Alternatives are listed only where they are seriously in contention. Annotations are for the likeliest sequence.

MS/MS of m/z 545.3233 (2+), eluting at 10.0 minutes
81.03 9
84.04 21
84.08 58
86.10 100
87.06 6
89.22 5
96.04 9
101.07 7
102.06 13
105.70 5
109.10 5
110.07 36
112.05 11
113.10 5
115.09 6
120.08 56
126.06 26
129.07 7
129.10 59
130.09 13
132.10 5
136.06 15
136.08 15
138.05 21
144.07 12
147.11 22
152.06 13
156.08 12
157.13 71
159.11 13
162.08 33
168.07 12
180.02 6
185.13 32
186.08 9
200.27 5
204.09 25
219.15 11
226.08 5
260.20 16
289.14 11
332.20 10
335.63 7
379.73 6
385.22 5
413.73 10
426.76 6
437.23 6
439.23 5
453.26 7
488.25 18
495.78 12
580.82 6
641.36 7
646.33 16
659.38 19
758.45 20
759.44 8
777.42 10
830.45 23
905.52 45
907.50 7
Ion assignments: {"147.11": "y(1)+", "260.20": "y(2)+", "659.38": "y(5)+", "758.45": "y(6)+", "379.73": "y(6)++", "905.52": "y(7)+", "453.26": "y(7)++", "185.13": "b(2)+", "332.20": "b(3)+", "830.45": "b(7)+", "129.10": "y(1)-H2O+", "130.09": "y(1)-NH3+", "641.36": "y(5)-H2O+", "157.13": "a(2)+", "385.22": "internal RDL", "84.04": "Imm-Q-NH3", "84.08": "Imm-K-NH3", "86.10": "Imm-L/I", "101.07": "Imm-Q", "120.08": "Imm-F"}
Interpretation: AIFVQRDLK 0.99
Theoretical neutral mass: 1088.6342 Da; Precursor error: -2.0 ppm; Bonds covered: 5 of 8; Precursor neutral mass: 1088.632 Da; Order not fixed by the main ion series: A1-I2, Q5-D7

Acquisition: Organism of origin: Homo sapiens. Sample details: material: kidney tumour tissue; clinical group: renal cell carcinoma; extract: HLA class I immunopeptides (W6/32 immunoprecipitation); fraction: 2. These peptides were analyzed without prior protease digestion. The mass spectrometer used for acquisition was Q Exactive HF.